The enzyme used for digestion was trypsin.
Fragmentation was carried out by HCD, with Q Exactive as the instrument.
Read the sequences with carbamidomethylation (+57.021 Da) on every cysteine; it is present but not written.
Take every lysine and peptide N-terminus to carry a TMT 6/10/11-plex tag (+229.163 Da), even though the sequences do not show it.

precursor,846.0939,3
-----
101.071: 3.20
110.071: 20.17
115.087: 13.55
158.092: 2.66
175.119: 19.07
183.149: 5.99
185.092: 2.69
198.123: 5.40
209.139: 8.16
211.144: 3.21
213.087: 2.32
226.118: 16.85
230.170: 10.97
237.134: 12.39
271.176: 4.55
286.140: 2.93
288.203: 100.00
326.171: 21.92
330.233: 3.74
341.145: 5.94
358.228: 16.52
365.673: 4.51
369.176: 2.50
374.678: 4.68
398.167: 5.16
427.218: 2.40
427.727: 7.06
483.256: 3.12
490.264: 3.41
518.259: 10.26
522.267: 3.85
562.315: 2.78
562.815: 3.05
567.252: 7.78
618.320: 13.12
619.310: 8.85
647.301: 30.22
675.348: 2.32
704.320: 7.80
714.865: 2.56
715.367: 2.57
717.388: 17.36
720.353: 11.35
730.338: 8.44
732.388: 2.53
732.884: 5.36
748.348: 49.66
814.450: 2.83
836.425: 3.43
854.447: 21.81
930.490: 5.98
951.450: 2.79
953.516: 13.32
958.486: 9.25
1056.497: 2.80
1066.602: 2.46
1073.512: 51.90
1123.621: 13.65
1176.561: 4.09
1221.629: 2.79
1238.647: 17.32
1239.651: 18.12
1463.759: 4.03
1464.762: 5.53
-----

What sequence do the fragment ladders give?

The precursor at m/z 846.0939, charge 3+, has a neutral mass of 2535.260 Da.

Starting from water plus a proton (19.018), the y series reads from the C-terminus:
y1 175.119: +156.101 = R
y2 288.203: +113.084 = L/I
y ion 618.320: +330.117 = a stretch that the mass alone does not identify
y ion 717.388: +99.068 = V
y ion 854.447: +137.059 = H
y ion 953.516: +99.069 = V
y ion 1066.602: +113.086 = L/I
y ion 1123.621: +57.019 = G
y ion 1238.647: +115.026 = maybe D
y ion 1463.759: +225.112 = a gap that could be P + Q
Whole peptide (MH+) minus the last y ion: 1072.51 = a stretch that the mass alone does not identify

b series read N-terminus first; origin at a proton (1.007):
b1 358.228: +357.221 = Q with the terminal +229.16
b2 518.259: +160.031 = C(+57.02)
b3 647.301: +129.042 = E
b4 748.348: +101.047 = T
b6 958.486: +210.138 = a gap that could be L/I + P
b7 1073.512: +115.026 = D

That gives QCET(210.138 Da)D(225.112 Da)(115.026 Da)GLVHV(330.117 Da)LR; these steps do not settle the rest. Each L may be isoleucine.

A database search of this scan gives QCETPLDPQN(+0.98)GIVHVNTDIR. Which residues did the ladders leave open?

210.138: PL, 210.137 by calculation
225.112: PQ, 225.111 by calculation
115.026: N(+0.98), 115.027 by calculation
330.117: NTD, 330.118 by calculation
Whole peptide: calculated 2535.259 Da, measured 2535.260.

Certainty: 0.99
Fragment assignments:
imm Q	101.071
imm H	110.071
y1-NH3	158.092
y1	175.119
internal PL-CO	183.149
internal DP-CO	185.092
internal PQ-CO	198.123
internal VH-CO	209.139
internal PL	211.144
internal DP	213.087
internal PQ	226.118
intact tag	230.170
internal VH	237.134
y2-NH3	271.176
internal N(+0.98)GI	286.140
y2	288.203
internal PLD	326.171
a1	330.233
internal DPQ	341.145
b1	358.228
internal PQN(+0.98)G	398.167
internal TPLD	427.218
y7++	427.727
a2	490.264
b2	518.259
y10++	562.315
y10++ isotope	562.815
y5	618.320
a3	619.310
b3	647.301
y12-NH3++	675.348
y6	717.388
a4	720.353
b4-H2O	730.338
y13++	732.388
b4	748.348
y7	854.447
a6	930.490
y8	953.516
b6	958.486
y9	1066.602
b7	1073.512
y10	1123.621
y11-NH3	1221.629
y11	1238.647
y11 isotope	1239.651
y13	1463.759
y13 isotope	1464.762